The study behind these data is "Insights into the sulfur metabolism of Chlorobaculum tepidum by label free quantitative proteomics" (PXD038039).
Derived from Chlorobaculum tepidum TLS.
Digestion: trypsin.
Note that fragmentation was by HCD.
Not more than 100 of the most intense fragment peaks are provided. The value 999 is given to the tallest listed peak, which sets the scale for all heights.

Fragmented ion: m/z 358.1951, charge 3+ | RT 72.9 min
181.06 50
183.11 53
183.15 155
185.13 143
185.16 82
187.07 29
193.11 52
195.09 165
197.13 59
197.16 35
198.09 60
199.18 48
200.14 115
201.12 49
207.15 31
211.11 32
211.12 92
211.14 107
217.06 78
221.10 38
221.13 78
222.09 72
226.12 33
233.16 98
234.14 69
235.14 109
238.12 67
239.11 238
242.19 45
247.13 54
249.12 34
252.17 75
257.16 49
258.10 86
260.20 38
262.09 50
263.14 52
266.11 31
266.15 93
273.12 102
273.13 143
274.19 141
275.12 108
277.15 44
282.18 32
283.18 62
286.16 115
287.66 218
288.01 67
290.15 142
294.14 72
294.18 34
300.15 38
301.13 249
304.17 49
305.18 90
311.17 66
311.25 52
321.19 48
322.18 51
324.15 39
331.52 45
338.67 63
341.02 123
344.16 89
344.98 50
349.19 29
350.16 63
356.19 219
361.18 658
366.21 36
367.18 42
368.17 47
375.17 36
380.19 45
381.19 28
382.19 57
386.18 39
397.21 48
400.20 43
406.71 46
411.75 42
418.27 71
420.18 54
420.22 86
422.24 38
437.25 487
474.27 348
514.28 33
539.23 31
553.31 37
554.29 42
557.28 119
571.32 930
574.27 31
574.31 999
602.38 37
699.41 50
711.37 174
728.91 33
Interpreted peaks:
y2: 274.19
y3: 437.25
y4: 574.31
y4++: 287.66
y5: 711.37
y5++: 356.19
y6++: 406.71
b6++: 400.20
y2-NH3: 257.16
y3-NH3: 420.22
y4-NH3: 557.28
a2: 233.16
int(FTH-H2O): 368.17
int(FTH): 386.18
int(THHY): 539.23
Suggested sequence: LFTHHYVR, 99%
Chemical formula: C51H73N15O11 | Theoretical neutral mass: 1071.5614 Da | Bonds covered: 5 of 7 | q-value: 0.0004 | Protein match: Holliday junction branch migration complex subunit RuvA (ruvA, Q8KFR0) | Residues: 47-54 | Organism: Chlorobaculum tepidum | Observed mass: 1071.563 Da
Likely co-fragmented peptide: M[Oxidation]NLKPLADR/3 at m/z 358.53, with b2 262.09, y2 290.15, y3 361.18, y4 474.27, y5 571.32, y6 699.41